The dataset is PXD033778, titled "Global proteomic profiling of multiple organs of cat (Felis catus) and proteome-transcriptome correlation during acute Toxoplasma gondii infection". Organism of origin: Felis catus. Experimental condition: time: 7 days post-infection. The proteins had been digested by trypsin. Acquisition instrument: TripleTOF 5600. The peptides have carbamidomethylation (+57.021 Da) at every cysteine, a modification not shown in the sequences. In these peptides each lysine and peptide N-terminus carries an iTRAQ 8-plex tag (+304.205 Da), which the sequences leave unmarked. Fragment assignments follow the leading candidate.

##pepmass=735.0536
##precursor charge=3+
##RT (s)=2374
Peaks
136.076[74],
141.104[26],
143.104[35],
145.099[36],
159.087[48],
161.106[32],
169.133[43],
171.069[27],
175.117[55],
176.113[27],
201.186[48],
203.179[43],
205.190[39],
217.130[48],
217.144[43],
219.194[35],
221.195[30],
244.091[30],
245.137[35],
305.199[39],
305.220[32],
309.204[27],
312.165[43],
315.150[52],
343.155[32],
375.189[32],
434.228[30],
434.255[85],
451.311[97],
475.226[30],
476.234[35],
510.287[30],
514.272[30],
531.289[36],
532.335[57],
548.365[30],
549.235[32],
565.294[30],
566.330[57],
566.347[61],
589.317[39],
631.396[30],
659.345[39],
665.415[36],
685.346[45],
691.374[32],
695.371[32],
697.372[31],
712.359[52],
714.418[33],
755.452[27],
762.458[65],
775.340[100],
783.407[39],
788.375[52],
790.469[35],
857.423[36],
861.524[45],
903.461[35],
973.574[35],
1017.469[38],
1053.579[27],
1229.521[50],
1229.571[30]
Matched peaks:
175.117 y1
532.335 b2
549.235 y4
631.396 b3
775.340 y6
1017.469 y8
1229.571 y10
Peptide call: INVTEIPDELPEDQMR - 90%
Modifications: only the fixed ones | Monoisotopic mass: 2202.1145 Da | Mass error: +11.1 ppm | Intensity explained: 13% | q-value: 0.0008 | Order taken from the database: I1-N2, T4-I6, P7-D8, E9-L10, P11-E12, D13-M15